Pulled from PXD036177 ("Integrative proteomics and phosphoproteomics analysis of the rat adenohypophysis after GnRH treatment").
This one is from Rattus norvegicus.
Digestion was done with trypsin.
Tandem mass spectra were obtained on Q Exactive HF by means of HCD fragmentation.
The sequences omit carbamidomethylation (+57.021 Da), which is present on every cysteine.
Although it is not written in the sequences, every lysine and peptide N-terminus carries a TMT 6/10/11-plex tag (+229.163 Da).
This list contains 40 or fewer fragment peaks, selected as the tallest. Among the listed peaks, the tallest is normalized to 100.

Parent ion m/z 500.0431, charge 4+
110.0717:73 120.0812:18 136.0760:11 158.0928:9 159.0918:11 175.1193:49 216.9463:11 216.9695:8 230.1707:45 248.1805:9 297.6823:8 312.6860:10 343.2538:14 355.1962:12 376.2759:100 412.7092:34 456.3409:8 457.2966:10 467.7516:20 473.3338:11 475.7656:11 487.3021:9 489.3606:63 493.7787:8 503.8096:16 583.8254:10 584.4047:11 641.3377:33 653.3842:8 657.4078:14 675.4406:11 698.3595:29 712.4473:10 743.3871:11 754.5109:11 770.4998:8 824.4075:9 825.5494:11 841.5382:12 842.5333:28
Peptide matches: {"KFASGGCDNLIK": "confident, 99%"}
Modified residues: only the fixed ones | Elemental formula: C80[13C]12H152N19[15N]3O24S | Error: +2.4 ppm | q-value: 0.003
What each peak is:
  120.08 imm F
  230.17 tag ion
  376.28 y1
  489.36 y2
  503.81 b6++
  583.83 b7++
  641.34 b8++
  698.36 b9++